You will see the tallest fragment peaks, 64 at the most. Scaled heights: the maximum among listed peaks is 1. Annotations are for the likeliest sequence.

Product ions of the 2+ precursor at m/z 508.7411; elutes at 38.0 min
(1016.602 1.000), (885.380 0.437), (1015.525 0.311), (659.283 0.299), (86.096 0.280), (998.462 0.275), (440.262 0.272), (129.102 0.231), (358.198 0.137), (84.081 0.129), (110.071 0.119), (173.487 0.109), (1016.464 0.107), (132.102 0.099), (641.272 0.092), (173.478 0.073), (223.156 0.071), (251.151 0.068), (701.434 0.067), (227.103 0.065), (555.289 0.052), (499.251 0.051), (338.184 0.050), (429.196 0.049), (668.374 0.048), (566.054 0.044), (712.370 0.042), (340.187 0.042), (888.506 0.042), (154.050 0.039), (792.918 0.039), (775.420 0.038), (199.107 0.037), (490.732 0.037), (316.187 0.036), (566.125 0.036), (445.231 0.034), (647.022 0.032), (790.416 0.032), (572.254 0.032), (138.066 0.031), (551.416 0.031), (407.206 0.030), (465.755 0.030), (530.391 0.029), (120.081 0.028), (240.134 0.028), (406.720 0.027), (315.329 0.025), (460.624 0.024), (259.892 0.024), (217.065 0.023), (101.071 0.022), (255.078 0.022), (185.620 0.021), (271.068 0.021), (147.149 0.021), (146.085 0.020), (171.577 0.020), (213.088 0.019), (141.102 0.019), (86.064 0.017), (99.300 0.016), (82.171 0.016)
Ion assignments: L/I immonium 86.096, H immonium 110.071, y1+ 132.102, a2+ 223.156, b2+ 251.151, b3+ 338.184, y3-H2O+ 340.187, y3+ 358.198, b4-H2O+ 407.206, y4+ 445.231, b5+ 572.254, b6-H2O+ 641.272, b6+ 659.283, b8+ 885.380
Interpretation: HLSSM(+15.99)SPEL [99%]
Mods: oxidation on M5; Error: +3.1 ppm; Source protein: Histone-lysine N-methyltransferase, H3 lysine-79 specific (DOT1L, Q8TEK3); Precursor neutral mass: 1015.468 Da; Residues the ladder does not order: H1-L2, S4-M5, P7-E8

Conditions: The origin of the sample is Homo sapiens. Recorded for this sample: run type: fraction series; strain: SK-N-MC expressing HLA-A*02:01; material: cells; health: Ewing sarcoma; treatment: untreated; extract: HLA class I peptides (bb7.2 immunoprecipitation); fraction: 8. Peptides analyzed as is, no protease digest. Instrument = Orbitrap Fusion.